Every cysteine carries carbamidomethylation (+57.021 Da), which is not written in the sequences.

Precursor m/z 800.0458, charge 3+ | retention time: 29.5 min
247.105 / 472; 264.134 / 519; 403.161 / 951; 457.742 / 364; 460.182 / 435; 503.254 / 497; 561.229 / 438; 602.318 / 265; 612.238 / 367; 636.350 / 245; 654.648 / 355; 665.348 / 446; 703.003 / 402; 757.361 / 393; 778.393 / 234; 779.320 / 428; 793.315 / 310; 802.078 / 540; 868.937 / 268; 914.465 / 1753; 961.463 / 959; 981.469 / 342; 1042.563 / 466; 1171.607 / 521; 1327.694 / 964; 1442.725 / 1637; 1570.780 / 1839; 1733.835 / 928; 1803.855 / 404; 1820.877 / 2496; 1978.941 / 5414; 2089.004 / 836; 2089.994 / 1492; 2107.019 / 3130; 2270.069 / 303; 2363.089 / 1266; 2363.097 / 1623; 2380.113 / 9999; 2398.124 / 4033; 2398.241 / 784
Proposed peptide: QYQGTSYQDGVEKPGSAVSPGSR
Certainty: 99%
Also possible: none in contention
PTMs: none
Elemental formula: C101H156N30O38
Theoretical neutral mass: 2397.1197 Da
Error: -1.7 ppm
Explained intensity: 65%
Bonds covered: 14 of 22
Neutral mass: 2397.116 Da
Annotated peaks:
264.13: a2
403.16: b3-NH3
457.74: y10(2+)
460.18: b4-NH3
503.25: y5
561.23: b5-NH3
602.32: y6
703.00: y21(3+)
757.36: y22(3+)
914.47: y10
961.46: y19(2+)
981.47: y20-NH3(2+)
1042.56: y11
1171.61: y12
1327.69: y14
1442.73: y15
1570.78: y16
1733.84: y17
1803.86: y18-NH3
1820.88: y18
1978.94: y20
2089.00: y21-H2O
2089.99: y21-NH3
2107.02: y21
2270.07: y22
2398.12: precursor

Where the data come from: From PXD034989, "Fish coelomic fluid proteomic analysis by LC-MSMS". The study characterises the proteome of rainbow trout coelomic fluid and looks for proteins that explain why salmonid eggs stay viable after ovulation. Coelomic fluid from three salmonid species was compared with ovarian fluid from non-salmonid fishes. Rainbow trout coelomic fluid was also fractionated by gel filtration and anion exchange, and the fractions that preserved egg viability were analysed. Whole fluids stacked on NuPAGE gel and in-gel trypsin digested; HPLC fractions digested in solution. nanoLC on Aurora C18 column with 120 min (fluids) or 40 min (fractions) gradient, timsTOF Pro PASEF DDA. Digestion enzyme: trypsin. Instrument used: timsTOF Pro.